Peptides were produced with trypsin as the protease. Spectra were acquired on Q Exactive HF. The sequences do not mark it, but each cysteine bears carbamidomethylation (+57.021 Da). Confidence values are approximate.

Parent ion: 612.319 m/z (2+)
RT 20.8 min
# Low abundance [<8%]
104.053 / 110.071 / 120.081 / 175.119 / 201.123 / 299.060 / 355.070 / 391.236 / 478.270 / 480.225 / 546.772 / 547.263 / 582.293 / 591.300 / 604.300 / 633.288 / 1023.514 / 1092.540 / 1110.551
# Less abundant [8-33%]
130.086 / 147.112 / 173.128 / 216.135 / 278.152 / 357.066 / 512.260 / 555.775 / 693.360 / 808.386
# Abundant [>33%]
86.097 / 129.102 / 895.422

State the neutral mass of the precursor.
First m/z − 1.00728, then × 2: 1222.623 Da.

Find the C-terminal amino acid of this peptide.
K = lysine.

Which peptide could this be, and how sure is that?
ISKSDSQSLMK, probability 99%

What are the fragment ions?
immonium L/I at 86.097; immonium M at 104.053; y(1)-18 at 129.102; y(1)-17 at 130.086; y(1) at 147.112; a(2) at 173.128; b(2) at 201.123; SK internal at 216.135; y(2) at 278.152; y(3) at 391.236; y(4) at 478.270; y(9)^2+ at 512.260; y(10)-18^2+ at 546.772; y(10)-17^2+ at 547.263; y(10)^2+ at 555.775; y(6) at 693.360; y(7) at 808.386; y(8) at 895.422; y(9) at 1023.514; y(10)-18 at 1092.540; y(10) at 1110.551

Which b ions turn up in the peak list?
b2.